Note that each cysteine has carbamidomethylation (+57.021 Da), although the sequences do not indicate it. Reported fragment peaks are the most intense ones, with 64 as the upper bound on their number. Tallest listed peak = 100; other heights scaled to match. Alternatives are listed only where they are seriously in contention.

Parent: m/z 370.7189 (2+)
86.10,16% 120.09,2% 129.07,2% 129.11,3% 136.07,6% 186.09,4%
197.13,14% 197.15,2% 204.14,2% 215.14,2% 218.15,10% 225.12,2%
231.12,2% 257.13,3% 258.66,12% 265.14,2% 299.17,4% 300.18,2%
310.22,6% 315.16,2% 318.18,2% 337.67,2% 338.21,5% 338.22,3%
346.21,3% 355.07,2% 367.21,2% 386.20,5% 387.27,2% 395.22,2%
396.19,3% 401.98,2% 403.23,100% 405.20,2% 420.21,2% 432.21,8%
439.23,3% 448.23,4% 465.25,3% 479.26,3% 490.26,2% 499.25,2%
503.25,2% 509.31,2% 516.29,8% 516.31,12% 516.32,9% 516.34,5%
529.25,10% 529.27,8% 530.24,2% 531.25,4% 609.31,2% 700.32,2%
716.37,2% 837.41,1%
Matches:
- [-17.0265]-QIIGQAK (confidence 0.80)
Precursor neutral mass: 739.423 Da
Peak assignments: 86.10 [immonium L/I], 197.13 [a2], 218.15 [y2], 225.12 [b2], 257.13 [internal GQA], 258.66 [y5^2], 299.17 [internal IGQ], 310.22 [a3], 338.21 [b3], 346.21 [y3], 386.20 [y4-NH3], 403.23 [y4], 516.31 [y5]

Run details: Sampled organism(s): Homo sapiens. The proteins were cleaved with trypsin. The spectra were recorded on TripleTOF 5600.